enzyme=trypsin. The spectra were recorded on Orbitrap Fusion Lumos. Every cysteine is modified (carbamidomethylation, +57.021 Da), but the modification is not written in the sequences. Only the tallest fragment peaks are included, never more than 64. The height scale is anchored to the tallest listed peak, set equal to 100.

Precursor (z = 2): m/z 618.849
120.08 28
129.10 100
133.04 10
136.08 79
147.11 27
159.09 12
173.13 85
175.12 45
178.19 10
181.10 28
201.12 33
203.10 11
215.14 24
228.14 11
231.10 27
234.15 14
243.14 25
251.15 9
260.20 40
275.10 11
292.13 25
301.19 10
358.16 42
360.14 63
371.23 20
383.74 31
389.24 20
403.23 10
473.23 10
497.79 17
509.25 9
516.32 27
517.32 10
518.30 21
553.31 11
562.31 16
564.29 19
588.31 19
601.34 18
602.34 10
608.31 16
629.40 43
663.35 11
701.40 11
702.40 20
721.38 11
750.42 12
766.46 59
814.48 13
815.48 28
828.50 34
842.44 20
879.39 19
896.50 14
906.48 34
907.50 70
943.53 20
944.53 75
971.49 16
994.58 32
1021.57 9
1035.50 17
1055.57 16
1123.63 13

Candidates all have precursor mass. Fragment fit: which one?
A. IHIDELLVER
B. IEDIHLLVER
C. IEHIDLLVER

B, that is, IEDIHLLVER.

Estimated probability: 99%
Marked peaks:
175.12,y1
403.23,y3
516.32,y4
629.40,y5
766.46,y6
383.74,y6^2
994.58,y8
497.79,y8^2
1123.63,y9
562.31,y9^2
243.14,b2
358.16,b3
608.31,b5
553.31,y9-H2O^2
215.14,a2